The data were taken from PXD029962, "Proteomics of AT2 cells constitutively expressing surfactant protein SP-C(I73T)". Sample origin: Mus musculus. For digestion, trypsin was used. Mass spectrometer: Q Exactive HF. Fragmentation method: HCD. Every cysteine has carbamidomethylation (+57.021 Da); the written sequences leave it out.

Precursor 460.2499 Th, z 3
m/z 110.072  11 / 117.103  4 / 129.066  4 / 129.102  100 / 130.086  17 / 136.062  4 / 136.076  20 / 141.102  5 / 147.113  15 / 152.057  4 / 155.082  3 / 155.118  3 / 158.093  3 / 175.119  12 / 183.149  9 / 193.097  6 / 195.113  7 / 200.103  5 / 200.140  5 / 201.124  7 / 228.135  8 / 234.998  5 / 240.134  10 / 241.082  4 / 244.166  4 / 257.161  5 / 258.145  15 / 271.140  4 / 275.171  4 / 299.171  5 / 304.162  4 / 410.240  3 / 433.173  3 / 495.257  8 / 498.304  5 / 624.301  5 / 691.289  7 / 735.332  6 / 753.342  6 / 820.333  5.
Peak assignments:
129.102  y1-H2O
136.076  Imm-Y
130.086  y1-NH3
147.113  y1
258.145  y2-NH3
495.257  y4
753.342  y6
735.332  y6-H2O
498.304  b5
624.301  y5
257.161  y2-H2O
299.171  int VQA
275.171  y2
271.140  int QAA
410.240  b4-NH3
Peptide: KVQAAKEEGYQK
Reliability: very strong, 99%
Competing matches: none
Formula: C60H99N17O20
Backbone bonds with an ion: 6 of 11
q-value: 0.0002
From protein: Centrosomal protein of 83 kDa (Cep83, Q9D5R3)
Taxon: Mus musculus
Measured neutral mass: 1377.728 Da